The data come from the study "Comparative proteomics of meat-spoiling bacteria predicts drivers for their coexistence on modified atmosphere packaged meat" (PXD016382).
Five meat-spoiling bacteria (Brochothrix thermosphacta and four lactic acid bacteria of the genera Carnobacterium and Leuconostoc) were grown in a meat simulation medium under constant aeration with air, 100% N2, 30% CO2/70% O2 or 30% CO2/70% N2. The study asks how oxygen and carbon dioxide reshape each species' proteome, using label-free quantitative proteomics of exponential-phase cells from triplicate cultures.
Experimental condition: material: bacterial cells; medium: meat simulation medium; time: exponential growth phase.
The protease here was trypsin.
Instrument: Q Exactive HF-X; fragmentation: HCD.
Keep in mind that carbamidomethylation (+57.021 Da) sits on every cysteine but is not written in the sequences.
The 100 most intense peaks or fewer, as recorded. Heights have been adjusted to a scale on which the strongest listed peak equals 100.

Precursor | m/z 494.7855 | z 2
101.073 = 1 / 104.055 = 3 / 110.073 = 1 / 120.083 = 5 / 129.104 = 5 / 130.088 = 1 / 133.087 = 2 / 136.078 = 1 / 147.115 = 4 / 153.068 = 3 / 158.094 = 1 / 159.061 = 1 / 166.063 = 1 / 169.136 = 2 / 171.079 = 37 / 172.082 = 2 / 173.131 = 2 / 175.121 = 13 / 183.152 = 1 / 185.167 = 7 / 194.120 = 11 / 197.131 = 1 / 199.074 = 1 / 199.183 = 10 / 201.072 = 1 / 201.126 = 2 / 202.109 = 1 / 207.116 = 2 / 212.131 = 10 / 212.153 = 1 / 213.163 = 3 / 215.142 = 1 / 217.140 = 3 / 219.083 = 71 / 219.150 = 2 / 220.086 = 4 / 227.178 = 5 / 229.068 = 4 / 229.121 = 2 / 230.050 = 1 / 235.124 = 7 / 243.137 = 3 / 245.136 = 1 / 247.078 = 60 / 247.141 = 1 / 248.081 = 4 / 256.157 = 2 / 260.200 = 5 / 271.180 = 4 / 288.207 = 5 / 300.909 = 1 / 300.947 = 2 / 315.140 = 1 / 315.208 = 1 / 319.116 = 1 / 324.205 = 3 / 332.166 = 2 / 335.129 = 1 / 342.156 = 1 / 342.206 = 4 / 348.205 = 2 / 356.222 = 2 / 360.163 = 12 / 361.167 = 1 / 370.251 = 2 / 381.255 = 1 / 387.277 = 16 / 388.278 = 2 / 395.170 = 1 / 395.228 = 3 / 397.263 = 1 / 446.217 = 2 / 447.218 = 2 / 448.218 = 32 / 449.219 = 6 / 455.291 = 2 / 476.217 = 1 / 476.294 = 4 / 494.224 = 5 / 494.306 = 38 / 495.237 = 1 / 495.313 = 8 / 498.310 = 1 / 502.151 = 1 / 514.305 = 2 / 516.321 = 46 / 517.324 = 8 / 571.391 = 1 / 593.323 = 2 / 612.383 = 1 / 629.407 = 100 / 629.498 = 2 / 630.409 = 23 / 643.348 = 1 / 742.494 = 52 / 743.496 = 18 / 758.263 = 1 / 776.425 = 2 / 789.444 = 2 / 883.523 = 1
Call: DMILEVIR, very strong
Theoretical neutral mass: 987.5423 Da | Precursor error: +14.3 ppm | Intensity explained: 67% | Bond coverage: 6 of 7 | Precursor neutral mass: 987.556 Da | Order not fixed by the main ion series: D1-M2
Annotated peaks:
104.055: imm. M
158.094: y1-NH3
175.121: y1
185.167: int. VI-CO
199.183: int. IL-CO
201.126: int. EV-CO
213.163: int. VI
215.142: int. LE-CO
217.140: int. MI-CO
219.083: a2
220.086: a2 isotope
227.178: int. IL
229.068: b2-H2O
229.121: int. EV
243.137: int. LE
245.136: int. MI
247.078: b2
248.081: b2 isotope
271.180: y2-NH3
288.207: y2
315.208: y5^2
332.166: a3
342.156: b3-H2O
342.206: int. LEV
356.222: int. ILE
360.163: b3
361.167: b3 isotope
370.251: y3-NH3
387.277: y3
388.278: y3 isotope
455.291: int. ILEV
498.310: y4-H2O
516.321: y4
517.324: y4 isotope
612.383: y5-NH3
629.407: y5
630.409: y5 isotope
742.494: y6
743.496: y6 isotope